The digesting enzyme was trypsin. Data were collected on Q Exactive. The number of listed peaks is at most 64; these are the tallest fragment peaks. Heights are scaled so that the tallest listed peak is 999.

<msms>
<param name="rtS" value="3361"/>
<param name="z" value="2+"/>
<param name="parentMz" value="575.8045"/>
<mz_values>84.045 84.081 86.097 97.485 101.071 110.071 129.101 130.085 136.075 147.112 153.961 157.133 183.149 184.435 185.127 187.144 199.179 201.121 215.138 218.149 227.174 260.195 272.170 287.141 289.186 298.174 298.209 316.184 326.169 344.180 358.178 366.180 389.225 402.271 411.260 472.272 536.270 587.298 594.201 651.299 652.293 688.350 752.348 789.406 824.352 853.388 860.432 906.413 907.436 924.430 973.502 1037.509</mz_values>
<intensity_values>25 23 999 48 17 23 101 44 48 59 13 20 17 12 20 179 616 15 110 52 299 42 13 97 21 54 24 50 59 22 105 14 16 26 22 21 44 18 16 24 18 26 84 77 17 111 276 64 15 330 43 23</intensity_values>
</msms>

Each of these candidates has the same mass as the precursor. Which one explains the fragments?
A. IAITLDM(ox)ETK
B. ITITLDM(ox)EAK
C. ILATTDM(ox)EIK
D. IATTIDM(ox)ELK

C fits best. Totals of matched b and y ions: 6 for A, 4 for B, 10 for C and 6 for D.

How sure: confident
Matched peaks: 86.097 [immonium L/I]; 199.179 [a2]; 924.430 [y8]; 227.174 [b2]; 860.432 [y8-CH4SO]; 853.388 [y7]; 129.101 [y1-H2O]; 752.348 [y6]; 906.413 [y8-H2O]; 147.112 [y1]; 536.270 [y4]; 130.085 [y1-NH3]; 260.195 [y2]; 688.350 [y6-CH4SO]; 84.045 [immonium E-H2O]; 651.299 [y5]; 298.209 [b3]; 1037.509 [y9]; 84.081 [immonium K-NH3]; 472.272 [y4-CH4SO]; 157.133 [internal LA-CO]; 185.127 [internal LA]; 587.298 [y5-CH4SO]